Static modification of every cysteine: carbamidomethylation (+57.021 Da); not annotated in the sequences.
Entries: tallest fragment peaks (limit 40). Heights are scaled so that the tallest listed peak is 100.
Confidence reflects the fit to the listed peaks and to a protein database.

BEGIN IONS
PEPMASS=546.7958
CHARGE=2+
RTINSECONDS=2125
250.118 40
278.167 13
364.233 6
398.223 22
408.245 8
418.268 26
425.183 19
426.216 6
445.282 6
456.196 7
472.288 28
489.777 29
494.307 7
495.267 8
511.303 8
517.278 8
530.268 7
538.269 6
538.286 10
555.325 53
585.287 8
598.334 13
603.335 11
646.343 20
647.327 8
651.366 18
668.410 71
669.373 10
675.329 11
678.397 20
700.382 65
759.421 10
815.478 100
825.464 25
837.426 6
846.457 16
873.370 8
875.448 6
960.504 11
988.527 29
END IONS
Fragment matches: {"815.478": "y7", "668.410": "y6", "555.325": "y5", "250.118": "a2", "489.777": "y8^2", "418.268": "y4", "398.223": "int FLH", "425.183": "b3", "278.167": "y5^2", "675.329": "b5", "538.286": "precursor-NH3^2", "511.303": "int FLHL", "408.245": "y7^2", "538.269": "b4", "364.233": "int LHL", "875.448": "b7"}
Candidate: NYFLHLSAK, probability 0.99
Elemental formula: C52H77N13O13
Bond coverage: 6 of 8
Observed mass: 1091.577 Da

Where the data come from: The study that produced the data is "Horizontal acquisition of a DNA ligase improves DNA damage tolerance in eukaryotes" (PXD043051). Organism(s): Adineta vaga. Conditions of this sample: material: whole animal soluble protein extract. Digested with trypsin. Acquisition was done on timsTOF Pro.